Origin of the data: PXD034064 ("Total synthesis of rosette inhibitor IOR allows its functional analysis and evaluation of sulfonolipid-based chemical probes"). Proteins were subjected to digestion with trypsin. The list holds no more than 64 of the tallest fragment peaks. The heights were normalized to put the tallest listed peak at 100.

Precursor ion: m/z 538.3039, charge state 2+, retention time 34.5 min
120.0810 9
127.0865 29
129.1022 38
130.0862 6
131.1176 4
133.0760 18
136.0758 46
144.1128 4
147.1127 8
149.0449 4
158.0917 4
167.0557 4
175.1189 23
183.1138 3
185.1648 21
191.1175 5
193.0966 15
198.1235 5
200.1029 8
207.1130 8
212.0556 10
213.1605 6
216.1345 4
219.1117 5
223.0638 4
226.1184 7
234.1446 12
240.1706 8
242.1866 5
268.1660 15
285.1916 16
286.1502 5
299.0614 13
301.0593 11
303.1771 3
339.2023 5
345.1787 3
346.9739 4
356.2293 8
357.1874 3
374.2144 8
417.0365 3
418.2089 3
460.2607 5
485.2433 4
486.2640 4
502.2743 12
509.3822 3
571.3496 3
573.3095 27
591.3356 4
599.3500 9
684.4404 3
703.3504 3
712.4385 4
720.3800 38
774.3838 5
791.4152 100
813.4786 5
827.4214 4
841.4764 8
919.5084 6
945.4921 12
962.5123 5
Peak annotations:
m/z 120.0810: Imm-F
m/z 158.0917: y1-NH3
m/z 175.1189: y1
m/z 191.1175: internal AF-CO
m/z 200.1029: internal AQ
m/z 219.1117: internal AF
m/z 268.1660: b2-NH3
m/z 285.1916: b2
m/z 286.1502: y2-NH3
m/z 303.1771: y2
m/z 339.2023: b3-NH3
m/z 356.2293: b3
m/z 357.1874: y3-NH3
m/z 374.2144: y3
m/z 418.2089: internal AFAQ
m/z 485.2433: y4-NH3
m/z 502.2743: y4
m/z 573.3095: y5
m/z 703.3504: y6-NH3
m/z 720.3800: y6
m/z 774.3838: y7-NH3
m/z 791.4152: y7
m/z 945.4921: y8-NH3
m/z 962.5123: y8
Suggested sequence: IK[Carbamyl]AFAQAQR, probability 70%; else [Carbamyl]-IKAFAQAQR, probability 20%
The site of the modification is ambiguous.
Organism: Salpingoeca rosetta